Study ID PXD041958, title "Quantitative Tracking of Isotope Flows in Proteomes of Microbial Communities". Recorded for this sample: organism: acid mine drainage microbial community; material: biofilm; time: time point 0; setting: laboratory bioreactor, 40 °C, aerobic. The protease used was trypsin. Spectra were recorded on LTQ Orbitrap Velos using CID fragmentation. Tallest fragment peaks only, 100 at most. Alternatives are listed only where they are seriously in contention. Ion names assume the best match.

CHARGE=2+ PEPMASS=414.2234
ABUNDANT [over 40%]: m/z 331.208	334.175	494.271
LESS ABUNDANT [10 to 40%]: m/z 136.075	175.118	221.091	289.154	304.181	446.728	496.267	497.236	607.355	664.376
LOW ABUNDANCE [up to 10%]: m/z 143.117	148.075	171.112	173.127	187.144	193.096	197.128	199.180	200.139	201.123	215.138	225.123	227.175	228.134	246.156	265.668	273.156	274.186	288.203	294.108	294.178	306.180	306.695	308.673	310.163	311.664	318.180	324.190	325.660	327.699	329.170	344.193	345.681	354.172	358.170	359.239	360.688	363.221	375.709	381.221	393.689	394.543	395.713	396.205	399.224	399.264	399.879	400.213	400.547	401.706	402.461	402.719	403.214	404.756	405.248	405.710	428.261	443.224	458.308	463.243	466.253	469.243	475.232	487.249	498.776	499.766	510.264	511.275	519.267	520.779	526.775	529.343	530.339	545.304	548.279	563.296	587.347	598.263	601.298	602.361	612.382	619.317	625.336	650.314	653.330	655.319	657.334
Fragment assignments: 175.118 (y1), 274.186 (y2), 331.208 (y3), 494.271 (y4), 607.355 (y5), 304.181 (y5^2+), 664.376 (y6), 221.091 (b2), 334.175 (b3), 497.236 (b4), 653.330 (b6), 193.096 (a2), 306.180 (a3), 469.243 (a4), 625.336 (a6), 405.710 (p-17^2+), 143.117 (GI-28 internal), 171.112 (GI internal), 136.075 (Y immonium)
Possible sequences:
* YGIYGVR | firm
PTMs: none
Share of listed intensity explained: 51%
Bond coverage: 6 of 6
Precursor neutral mass: 826.432 Da
Order not fixed by the main ion series: none